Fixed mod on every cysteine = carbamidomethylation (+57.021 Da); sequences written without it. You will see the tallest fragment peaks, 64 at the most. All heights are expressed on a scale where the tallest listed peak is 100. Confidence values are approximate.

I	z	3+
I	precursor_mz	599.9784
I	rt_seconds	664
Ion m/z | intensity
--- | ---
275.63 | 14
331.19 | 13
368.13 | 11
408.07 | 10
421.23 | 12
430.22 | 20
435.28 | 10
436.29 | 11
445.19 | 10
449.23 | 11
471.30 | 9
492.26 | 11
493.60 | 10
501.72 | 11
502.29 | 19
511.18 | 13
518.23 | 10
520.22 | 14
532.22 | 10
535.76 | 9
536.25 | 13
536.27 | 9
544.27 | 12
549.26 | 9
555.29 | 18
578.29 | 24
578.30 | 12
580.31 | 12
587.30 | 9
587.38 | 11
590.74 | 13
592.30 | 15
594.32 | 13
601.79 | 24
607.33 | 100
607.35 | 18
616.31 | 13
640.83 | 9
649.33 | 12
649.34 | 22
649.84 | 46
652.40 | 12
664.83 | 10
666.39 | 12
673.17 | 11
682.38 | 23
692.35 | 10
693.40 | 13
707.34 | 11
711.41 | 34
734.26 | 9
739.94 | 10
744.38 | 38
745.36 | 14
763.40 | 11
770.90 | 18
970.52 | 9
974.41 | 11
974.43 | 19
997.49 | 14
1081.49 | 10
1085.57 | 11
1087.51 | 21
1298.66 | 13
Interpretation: GSLKDPLLDDHGDFIR (90%)
Modified residues: none | Error: +4.3 ppm | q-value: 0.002 | Protein's organism: Mus musculus | Observed mass: 1796.913 Da | Peptide ends: one end was not made by the enzyme | Residues the ladder does not order: G1-L3, K4-D5, P6-L7, G12-D13, F14-R16
Ion assignments: y3 (435.28); y9-NH3^2 (535.76); y9-NH3^2 isotope (536.27); y9^2 (544.27); b6-H2O (580.31); b11-H2O^2 (587.30); y10-NH3^2 (592.30); parent-NH3^3 (594.32); y5 (607.33); b12-NH3^2 (616.31); y11-NH3^2 (640.83); y11^2 (649.33); b7-H2O (693.40); b7 (711.41); y6 (744.38); y13^2 (770.90); y8 (974.43); y9 (1087.51)

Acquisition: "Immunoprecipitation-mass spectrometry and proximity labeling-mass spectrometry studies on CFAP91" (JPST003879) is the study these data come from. Sample source (organism): Mus musculus. Sample details: method: nanoLC-MS/MS, timsTOF Pro. The enzyme used for digestion was trypsin.